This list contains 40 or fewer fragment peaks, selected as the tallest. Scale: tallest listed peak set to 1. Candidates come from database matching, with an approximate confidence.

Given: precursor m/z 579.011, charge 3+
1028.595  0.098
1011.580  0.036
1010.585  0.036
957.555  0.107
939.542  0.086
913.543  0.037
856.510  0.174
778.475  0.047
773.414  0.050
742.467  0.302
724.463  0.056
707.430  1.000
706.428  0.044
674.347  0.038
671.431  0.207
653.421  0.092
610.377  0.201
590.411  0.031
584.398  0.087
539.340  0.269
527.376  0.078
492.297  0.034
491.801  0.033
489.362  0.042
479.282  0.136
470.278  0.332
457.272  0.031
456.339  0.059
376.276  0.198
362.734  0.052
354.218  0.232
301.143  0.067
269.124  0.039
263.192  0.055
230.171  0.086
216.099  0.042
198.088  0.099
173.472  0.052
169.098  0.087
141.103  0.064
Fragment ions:
internal AP-CO: 141.103
internal AP: 169.098
internal NT-H2O: 198.088
internal NT: 216.099
whole tag: 230.171
y(4)++: 354.218
y(1): 376.276
b(2): 456.339
b(3): 527.376
y(2): 539.340
b(4): 584.398
y(3): 610.377
b(5)-H2O: 653.421
b(5): 671.431
y(4): 707.430
b(6)-H2O: 724.463
b(6): 742.467
b(7): 856.510
b(8)-H2O: 939.542
b(8): 957.555
b(9)-H2O: 1010.585
b(9)-H2O 13C: 1011.580
b(9): 1028.595
Interpretation: (tmt)-LLAGSANTAPAYK(tmt)
Est. probability: 99%
Mods: a TMT 6/10/11-plex tag on the N-terminus and a TMT 6/10/11-plex tag on K13; Calculated mass: 1734.0082 Da; Matched intensity: 77%; Bonds covered: 11 of 12; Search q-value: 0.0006; Specificity: one end was not made by the enzyme

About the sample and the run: Sample origin: Chlamydomonas reinhardtii. Recorded for this sample: material: extracellular vesicles from culture medium. The digest was prepared with trypsin. The peptide ions were fragmented by HCD; the mass spectrometer was Orbitrap Fusion.